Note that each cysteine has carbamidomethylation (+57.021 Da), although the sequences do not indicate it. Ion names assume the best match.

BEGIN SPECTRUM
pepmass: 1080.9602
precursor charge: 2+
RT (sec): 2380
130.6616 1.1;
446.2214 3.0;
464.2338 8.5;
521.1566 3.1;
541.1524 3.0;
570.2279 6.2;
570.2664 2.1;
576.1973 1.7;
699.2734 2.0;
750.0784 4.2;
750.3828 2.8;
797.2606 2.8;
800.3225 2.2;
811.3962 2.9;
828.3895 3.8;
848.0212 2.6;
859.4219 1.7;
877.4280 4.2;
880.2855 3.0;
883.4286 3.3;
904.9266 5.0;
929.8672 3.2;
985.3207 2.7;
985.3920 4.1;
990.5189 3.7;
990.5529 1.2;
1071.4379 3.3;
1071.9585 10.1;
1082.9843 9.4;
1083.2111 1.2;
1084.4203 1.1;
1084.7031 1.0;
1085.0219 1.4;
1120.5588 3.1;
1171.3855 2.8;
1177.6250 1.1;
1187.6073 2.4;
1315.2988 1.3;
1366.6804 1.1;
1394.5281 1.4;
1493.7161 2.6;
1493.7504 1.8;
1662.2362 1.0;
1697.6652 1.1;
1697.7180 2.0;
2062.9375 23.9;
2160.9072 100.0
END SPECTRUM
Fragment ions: {"precursor+": 2160.9072, "precursor-H2O++": 1071.9585, "y4+": 464.2338, "b5-H3PO4+": 570.2279, "y7+": 877.4280, "y8+": 990.5189, "y4-H2O+": 446.2214, "b7-H2O+": 880.2855, "y14++": 811.3962, "b6+": 797.2606, "b10+": 1171.3855, "b8+": 985.3207, "y13+": 1493.7161, "b7-H3PO4+": 800.3225, "b6-H3PO4+": 699.2734, "y7-H2O+": 859.4219, "b12-H2O+": 1394.5281, "b14+": 1697.6652}
Ranked matches: {"S(ph)GEWQETSGEIQWVSTEK": "probable, 85%"}
Modifications: phosphorylation on S1; Formula: C90H134N23O37P; Precursor error: +0.5 ppm; Intensity explained: 63%; Backbone bonds with an ion: 7 of 17; Observed mass: 2159.906 Da

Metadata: The analysed material came from Homo sapiens. Recorded for this sample: strain: HEK293T; material: cell lysate; extract: TiO2 phosphopeptide enrichment; genotype: GFP only (control). Enzymatic digestion was performed using trypsin.